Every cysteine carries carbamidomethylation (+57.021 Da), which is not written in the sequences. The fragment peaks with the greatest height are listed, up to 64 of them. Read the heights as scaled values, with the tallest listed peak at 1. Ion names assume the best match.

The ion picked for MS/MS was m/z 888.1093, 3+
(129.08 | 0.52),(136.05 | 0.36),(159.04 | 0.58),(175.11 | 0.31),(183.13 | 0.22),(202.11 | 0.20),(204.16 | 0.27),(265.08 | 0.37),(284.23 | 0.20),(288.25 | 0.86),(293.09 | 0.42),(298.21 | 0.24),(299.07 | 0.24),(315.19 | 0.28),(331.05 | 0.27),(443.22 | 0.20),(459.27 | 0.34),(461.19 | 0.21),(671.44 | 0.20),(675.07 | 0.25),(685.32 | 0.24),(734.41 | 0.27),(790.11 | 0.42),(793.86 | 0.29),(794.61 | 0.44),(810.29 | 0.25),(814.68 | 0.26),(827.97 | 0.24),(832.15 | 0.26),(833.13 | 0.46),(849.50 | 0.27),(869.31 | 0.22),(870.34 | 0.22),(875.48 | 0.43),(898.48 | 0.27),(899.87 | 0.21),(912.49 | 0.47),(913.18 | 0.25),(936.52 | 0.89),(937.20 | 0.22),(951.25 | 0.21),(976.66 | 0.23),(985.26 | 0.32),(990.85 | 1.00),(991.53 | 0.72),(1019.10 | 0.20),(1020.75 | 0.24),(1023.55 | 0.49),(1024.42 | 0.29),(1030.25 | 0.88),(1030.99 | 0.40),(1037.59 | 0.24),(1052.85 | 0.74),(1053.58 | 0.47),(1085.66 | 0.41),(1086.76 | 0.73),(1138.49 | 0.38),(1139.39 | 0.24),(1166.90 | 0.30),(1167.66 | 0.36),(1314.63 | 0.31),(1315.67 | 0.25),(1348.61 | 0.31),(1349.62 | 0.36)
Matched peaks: y1 at 175.11, b2 at 202.11, y2 at 288.25, b3 at 331.05, y12(2+) at 675.07, y6 at 734.41, y7 at 849.50, b17-H2O(2+) at 898.48, y8 at 936.52, y17(2+) at 951.25, y9 at 1023.55, y9 isotope at 1024.42, y19(2+) at 1030.25, y20(2+) at 1086.76, y10 at 1138.49, y10 isotope at 1139.39, y21(2+) at 1166.90, b12 at 1314.63, b12 isotope at 1315.67, y12 at 1348.61
Putative peptide: SNECLGTTRPVVPIDSSDFALDIR [99%]
Error: -0.3 ppm | Cleavages seen: 13 of 23 | From protein: Peptidyl-glycine alpha-amidating monooxygenase (PAM, P19021) | Position in protein: 39-62 | Precursor neutral mass: 2661.306 Da

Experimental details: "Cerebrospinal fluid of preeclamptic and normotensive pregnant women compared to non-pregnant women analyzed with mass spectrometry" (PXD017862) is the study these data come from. Organism of origin: Homo sapiens. Protein cleavage by trypsin. Spectra from Orbitrap Fusion Lumos, fragmentation method HCD. Fragment tolerance: 0.5 m/z.